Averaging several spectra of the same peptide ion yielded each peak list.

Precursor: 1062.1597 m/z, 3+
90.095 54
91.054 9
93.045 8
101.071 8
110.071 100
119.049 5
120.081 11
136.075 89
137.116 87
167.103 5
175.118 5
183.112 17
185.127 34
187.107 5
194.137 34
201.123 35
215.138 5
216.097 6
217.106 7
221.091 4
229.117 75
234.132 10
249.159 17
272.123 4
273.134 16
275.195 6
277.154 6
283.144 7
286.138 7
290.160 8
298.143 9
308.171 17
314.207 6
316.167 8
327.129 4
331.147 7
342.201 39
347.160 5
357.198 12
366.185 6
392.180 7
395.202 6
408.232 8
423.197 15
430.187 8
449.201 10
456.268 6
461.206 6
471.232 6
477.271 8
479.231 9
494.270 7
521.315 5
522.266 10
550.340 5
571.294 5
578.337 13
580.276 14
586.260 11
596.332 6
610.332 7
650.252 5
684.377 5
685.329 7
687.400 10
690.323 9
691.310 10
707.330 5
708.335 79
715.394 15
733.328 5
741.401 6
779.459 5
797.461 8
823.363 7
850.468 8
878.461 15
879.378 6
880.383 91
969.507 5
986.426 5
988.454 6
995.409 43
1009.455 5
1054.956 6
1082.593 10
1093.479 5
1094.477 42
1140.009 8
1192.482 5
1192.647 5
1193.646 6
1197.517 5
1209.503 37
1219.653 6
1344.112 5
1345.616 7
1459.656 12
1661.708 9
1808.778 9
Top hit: LDLYGKVDGLHYFSDNK[+8.0142]SEDGDQTYMR[+10.0083] [90%]
Modifications: a heavy SILAC label on K17 and a heavy SILAC label on R27
Calculated mass: 3183.4574 Da
Matched intensity: 51%
Order taken from the database: L1-D2, Y4-E19
Ions assigned:
ion	m/z
Imm-Q	101.071
Imm-H	110.071
Imm-F	120.081
Imm-Y	136.075
y(1)	185.127
a(2)	201.123
int YG	221.091
b(2)	229.117
int LY-CO	249.159
int VDG	272.123
int LY	277.154
int DGL	286.138
int GLH	308.171
a(3)	314.207
y(2)	316.167
b(3)	342.201
int DNK[+8.0142]	366.185
int DLY	392.180
int DGLH	423.197
int DLYG	449.201
int GLHY	471.232
y(3)	479.231
y(4)	580.276
y(5)-H2O	690.323
y(5)-NH3	691.310
y(5)	708.335
y(6)	823.363
y(7)	880.383
y(8)	995.409

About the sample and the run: The sample under study is from Escherichia coli. Fragmentation = HCD.